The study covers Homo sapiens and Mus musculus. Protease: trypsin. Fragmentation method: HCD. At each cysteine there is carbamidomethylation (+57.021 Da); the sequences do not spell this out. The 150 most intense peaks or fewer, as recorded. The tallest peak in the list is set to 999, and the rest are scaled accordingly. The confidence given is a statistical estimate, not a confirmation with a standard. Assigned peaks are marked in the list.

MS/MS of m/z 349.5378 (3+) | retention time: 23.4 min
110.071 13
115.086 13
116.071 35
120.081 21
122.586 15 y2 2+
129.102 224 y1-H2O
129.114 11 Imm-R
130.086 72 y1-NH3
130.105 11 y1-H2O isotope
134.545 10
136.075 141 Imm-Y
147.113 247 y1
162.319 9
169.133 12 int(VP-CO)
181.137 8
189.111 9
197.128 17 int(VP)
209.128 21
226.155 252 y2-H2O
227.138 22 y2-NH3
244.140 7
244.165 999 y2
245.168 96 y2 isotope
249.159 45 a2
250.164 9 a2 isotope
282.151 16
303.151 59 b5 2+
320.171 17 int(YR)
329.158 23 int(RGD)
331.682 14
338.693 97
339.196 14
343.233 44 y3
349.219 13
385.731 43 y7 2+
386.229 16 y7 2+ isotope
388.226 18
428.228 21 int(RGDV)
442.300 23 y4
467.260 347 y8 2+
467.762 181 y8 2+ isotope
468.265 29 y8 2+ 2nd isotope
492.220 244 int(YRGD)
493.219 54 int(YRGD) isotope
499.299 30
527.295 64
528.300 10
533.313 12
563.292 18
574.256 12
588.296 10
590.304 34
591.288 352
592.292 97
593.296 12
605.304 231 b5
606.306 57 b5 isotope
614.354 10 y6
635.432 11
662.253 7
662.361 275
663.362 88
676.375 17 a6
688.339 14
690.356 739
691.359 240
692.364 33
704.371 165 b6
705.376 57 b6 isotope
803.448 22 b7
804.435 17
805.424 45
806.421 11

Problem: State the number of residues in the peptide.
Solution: 9 residues in total.

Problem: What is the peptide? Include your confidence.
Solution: LYRGDVVPK (0.99)

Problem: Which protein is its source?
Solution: Tubulin alpha chain-like 3 (TUBAL3, A6NHL2, Homo sapiens), residues 325 to 333; number of other genes with the same peptide: 11.

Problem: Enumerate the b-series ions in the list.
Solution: b5, b6 and b7.

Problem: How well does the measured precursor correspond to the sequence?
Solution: The error is -0.4 ppm relative to the theoretical m/z of 349.5380.